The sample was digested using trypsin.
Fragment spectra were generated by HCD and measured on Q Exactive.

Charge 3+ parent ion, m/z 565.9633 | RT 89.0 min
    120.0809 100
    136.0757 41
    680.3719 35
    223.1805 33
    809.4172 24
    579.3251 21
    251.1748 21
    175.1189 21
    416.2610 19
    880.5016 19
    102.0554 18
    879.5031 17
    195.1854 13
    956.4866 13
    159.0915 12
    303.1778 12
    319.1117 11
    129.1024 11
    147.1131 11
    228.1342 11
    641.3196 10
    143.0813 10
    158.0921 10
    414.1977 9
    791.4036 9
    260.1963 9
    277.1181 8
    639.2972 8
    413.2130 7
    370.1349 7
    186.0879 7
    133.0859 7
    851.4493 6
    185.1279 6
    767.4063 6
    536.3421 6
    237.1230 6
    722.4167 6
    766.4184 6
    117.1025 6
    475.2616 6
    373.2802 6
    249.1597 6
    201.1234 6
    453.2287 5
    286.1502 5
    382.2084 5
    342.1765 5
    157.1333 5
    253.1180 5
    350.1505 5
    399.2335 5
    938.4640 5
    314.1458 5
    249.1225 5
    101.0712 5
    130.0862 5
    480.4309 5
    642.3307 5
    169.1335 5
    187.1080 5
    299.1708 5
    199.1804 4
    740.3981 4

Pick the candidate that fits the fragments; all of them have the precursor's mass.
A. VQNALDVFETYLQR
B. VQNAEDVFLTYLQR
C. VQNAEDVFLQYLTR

A.

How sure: 99%
Ion assignments: 101.07 = Q immonium, 102.06 = E immonium, 120.08 = F immonium, 136.08 = Y immonium, 157.13 = AL-CO internal, 158.09 = y1-NH3, 175.12 = y1, 185.13 = AL internal, 186.09 = NA internal, 228.13 = b2, 249.12 = FE-CO internal, 277.12 = FE internal, 286.15 = y2-NH3, 299.17 = NAL internal, 303.18 = y2, 314.15 = QNA internal, 342.18 = b3, 399.23 = y3-NH3, 413.21 = b4, 414.20 = NALD internal, 416.26 = y3, 579.33 = y4, 641.32 = b6, 642.33 = y10^2, 680.37 = y5, 740.40 = b7, 791.40 = y6-H2O, 809.42 = y6, 938.46 = y7-H2O, 956.49 = y7